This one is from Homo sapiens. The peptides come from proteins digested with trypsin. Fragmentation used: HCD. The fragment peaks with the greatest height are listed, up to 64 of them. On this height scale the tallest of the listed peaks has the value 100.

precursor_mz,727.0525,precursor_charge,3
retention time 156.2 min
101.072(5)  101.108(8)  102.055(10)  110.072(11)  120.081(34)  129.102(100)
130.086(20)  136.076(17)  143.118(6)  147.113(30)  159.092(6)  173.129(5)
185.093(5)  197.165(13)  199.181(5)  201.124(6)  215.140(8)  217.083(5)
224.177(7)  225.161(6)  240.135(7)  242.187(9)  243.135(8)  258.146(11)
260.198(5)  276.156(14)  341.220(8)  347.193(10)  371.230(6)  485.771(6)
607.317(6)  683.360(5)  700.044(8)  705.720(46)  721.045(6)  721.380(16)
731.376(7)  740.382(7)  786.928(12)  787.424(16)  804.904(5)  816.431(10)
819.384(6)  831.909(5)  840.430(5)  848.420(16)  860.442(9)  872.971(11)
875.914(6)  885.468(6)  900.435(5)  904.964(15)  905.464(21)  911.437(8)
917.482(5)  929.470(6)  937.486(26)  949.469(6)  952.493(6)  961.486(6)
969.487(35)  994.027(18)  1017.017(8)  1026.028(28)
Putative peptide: KLELSENRIFGGLDM(+15.99)LAEK [99%]
PTMs: oxidation on M15; Precursor mass error: +0.1 ppm; Intensity explained: 80%; Bond coverage: 14 of 18
Peak assignments: a(1) at 101.108 | immonium E at 102.055 | immonium F at 120.081 | y(1)-H2O at 129.102 | y(1)-NH3 at 130.086 | y(1) at 147.113 | internal-LS-CO at 173.129 | internal-LS at 201.124 | internal-LE-CO at 215.140 | internal-SE at 217.083 | b(2)-H2O at 224.177 | b(2)-NH3 at 225.161 | b(2) at 242.187 | internal-LE at 243.135 | y(2)-H2O at 258.146 | y(2) at 276.156 | y(3) at 347.193 | b(3) at 371.230 | b(8) 2+ at 485.771 | y(5) at 607.317 | y(12) 2+ at 683.360 | prec-CH4SO 3+ at 705.720 | prec-H2O 3+ at 721.045 | prec-NH3 3+ at 721.380 | y(13)-H2O 2+ at 731.376 | y(13) 2+ at 740.382 | b(14) 2+ at 786.928 | b(14) 2+ isotope at 787.424 | y(14) 2+ at 804.904 | y(15) 2+ at 848.420 | b(15) 2+ at 860.442 | y(16)-CH4SO 2+ at 872.971 | y(9)-CH4SO at 885.468 | y(16) 2+ at 904.964 | y(16) 2+ isotope at 905.464 | y(17)-CH4SO 2+ at 937.486 | y(9) at 949.469 | b(17) 2+ at 952.493 | y(17) 2+ at 969.487 | y(18)-CH4SO 2+ at 994.027 | b(18) 2+ at 1017.017 | y(18) 2+ at 1026.028